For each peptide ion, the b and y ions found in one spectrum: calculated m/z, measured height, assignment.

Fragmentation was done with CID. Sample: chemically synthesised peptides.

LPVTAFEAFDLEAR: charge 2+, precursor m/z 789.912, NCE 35
246.16 [8] y2
310.21 [5] b3
375.20 [7] y3
411.21 [5] y7 2+
411.26 [5] b4
482.30 [13] b5
488.28 [27] y4
549.27 [1] y9 2+
603.31 [17] y5
629.37 [12] b6
635.31 [1] y11 2+
684.84 [2] y12 2+
733.37 [45] y13 2+
750.38 [44] y6
758.41 [21] b7
821.42 [49] y7
829.45 [11] b8
950.46 [54] y8
976.51 [7] b9
1091.54 [23] b10
1097.53 [100] y9
1168.56 [41] y10
1204.62 [5] b11
1269.61 [57] y11
1333.67 [10] b12
1368.68 [15] y12
1404.70 [3] b13
1465.73 [1] y13

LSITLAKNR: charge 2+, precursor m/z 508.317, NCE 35
175.12 [11] y1
201.12 [9] b2
244.65 [1] y4 2+
289.16 [26] y2
301.19 [7] y5 2+
314.21 [5] b3
351.72 [42] y6 2+
364.24 [1] b7 2+
408.26 [76] y7 2+
415.26 [17] b4
417.26 [41] y3
421.26 [8] b8 2+
451.77 [85] y8 2+
488.29 [98] y4
528.34 [3] b5
599.38 [4] b6
601.38 [66] y5
702.43 [100] y6
727.47 [45] b7
815.51 [21] y7
841.51 [16] b8
902.54 [6] y8

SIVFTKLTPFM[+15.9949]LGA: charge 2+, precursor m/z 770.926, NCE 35
260.16 [1] y3
300.19 [1] b3
395.25 [1] b7 2+
407.20 [1] y4
447.26 [2] b4
494.30 [1] b9 2+
548.31 [3] b5
554.26 [1] y5
621.33 [3] y11 2+
641.35 [6] b11 2+
651.32 [100] y6
670.87 [7] y12 2+
676.40 [4] b6
697.89 [12] b12 2+
726.40 [16] b13 2+
727.41 [5] y13 2+
752.36 [24] y7
789.49 [12] b7
865.45 [4] y8
890.53 [96] b8
987.59 [1] b9
993.54 [3] y9
1094.59 [4] y10
1134.66 [2] b10
1241.66 [3] y11
1281.69 [5] b11
1340.73 [1] y12
1394.78 [1] b12

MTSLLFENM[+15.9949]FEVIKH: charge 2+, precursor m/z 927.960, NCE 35
284.17 [10] y2
397.26 [38] y3
433.21 [10] b4
460.24 [3] y7 2+
496.32 [33] y4
546.30 [20] b5
581.78 [5] y9 2+
625.37 [19] y5
655.32 [13] y10 2+
693.36 [25] b6
711.86 [15] y11 2+
772.44 [52] y6
811.92 [100] y13 2+
822.41 [21] b7
850.43 [28] b14 2+
919.47 [94] y7
1033.51 [60] y8
1162.56 [21] y9
1309.62 [98] y10
1359.60 [23] b11
1422.71 [34] y11
1458.66 [14] b12
1571.75 [45] b13
1622.82 [9] y13
1699.84 [12] b14
1723.87 [3] y14

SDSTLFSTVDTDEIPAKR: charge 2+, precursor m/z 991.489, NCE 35
290.10 [1] b3
303.21 [3] y2
374.25 [3] y3
391.15 [4] b4
471.30 [100] y4
504.23 [10] b5
572.30 [3] y10 2+
584.39 [36] y5
651.30 [12] b6
666.34 [8] y12 2+
713.43 [54] y6
738.33 [11] b7
739.88 [21] y13 2+
796.42 [10] y14 2+
828.46 [26] y7
839.38 [4] b8
846.94 [12] y15 2+
890.46 [100] y16 2+
904.43 [5] b17 2+
929.51 [89] y8
938.45 [13] b9
1044.53 [87] y9
1053.47 [11] b10
1143.60 [48] y10
1154.52 [6] b11
1244.65 [45] y11
1269.55 [10] b12
1331.68 [98] y12
1398.59 [8] b13
1478.75 [57] y13
1511.67 [13] b14
1591.83 [4] y14
1608.73 [1] b15
1692.88 [1] y15
1779.91 [1] y16
1807.86 [5] b17

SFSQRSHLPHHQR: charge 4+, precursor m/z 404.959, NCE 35
147.42 [1] y3 3+
152.09 [1] y2 2+
175.12 [1] y1
193.10 [1] y4 3+
220.62 [5] y3 2+
225.45 [1] y5 3+
235.11 [5] b2
277.47 [1] b7 3+
289.15 [1] y4 2+
303.18 [2] y2
308.84 [1] y7 3+
322.14 [1] b3
337.68 [6] y5 2+
337.85 [6] y8 3+
347.17 [1] b6 2+
347.51 [1] b9 3+
389.88 [2] y9 3+
393.20 [2] b10 3+
394.22 [2] y6 2+
415.70 [1] b7 2+
432.57 [6] y10 3+
438.89 [1] b11 3+
440.24 [2] y3
450.20 [1] b4
461.58 [100] y11 3+
472.24 [2] b8 2+
481.57 [1] b12 3+
506.27 [3] y8 2+
510.60 [11] y12 3+
520.77 [1] b9 2+
577.30 [1] y4
584.32 [1] y9 2+
589.30 [4] b10 2+
606.30 [1] b5
657.83 [1] b11 2+
674.35 [2] y5
693.33 [1] b6
765.40 [1] y12 2+
787.43 [1] y6
830.39 [1] b7
943.47 [1] b8